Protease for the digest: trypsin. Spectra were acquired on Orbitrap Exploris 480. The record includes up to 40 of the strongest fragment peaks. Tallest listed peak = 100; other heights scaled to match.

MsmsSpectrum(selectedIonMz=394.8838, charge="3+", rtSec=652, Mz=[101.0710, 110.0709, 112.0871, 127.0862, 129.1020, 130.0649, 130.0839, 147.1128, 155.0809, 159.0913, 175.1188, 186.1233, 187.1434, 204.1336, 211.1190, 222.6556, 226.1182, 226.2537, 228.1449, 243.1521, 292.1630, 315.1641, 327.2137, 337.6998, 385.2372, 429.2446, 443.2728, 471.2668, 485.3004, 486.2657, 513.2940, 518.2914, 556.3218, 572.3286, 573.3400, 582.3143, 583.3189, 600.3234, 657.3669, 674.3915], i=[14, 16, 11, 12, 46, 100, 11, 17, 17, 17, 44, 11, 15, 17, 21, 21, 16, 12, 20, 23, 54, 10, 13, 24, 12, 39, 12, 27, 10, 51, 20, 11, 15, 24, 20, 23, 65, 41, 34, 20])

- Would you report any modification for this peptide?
  No, none to report.

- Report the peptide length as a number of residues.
  The peptide is 11 residues long.

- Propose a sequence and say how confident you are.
  #1 ARVWSPGPQGK: almost certain, 99%

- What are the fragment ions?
  * 583.32 = y6+
* 292.16 = y6++
* 486.27 = y5+
* 129.10 = y1-H2O+
* 600.32 = b5+
* 429.24 = y4+
* 572.33 = a5+
* 582.31 = b5-H2O+
* 211.12 = b2-NH3+
* 228.14 = b2+
* 513.29 = b4+
* 155.08 = internal-PG
* 147.11 = y1+
* 204.13 = y2+
* 159.09 = W immonium
* 226.12 = internal-PQ
* 101.07 = Q immonium
* 327.21 = b3+
* 127.09 = internal-PG-CO
* 112.09 = R-NH3 immonium
* 130.08 = y1-NH3+
* 186.12 = y2-H2O+
* 315.16 = y3-NH3+
* 485.30 = a4+

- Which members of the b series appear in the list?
  b2, b3, b4 and b5.

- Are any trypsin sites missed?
  Missed sites: 1, after R2.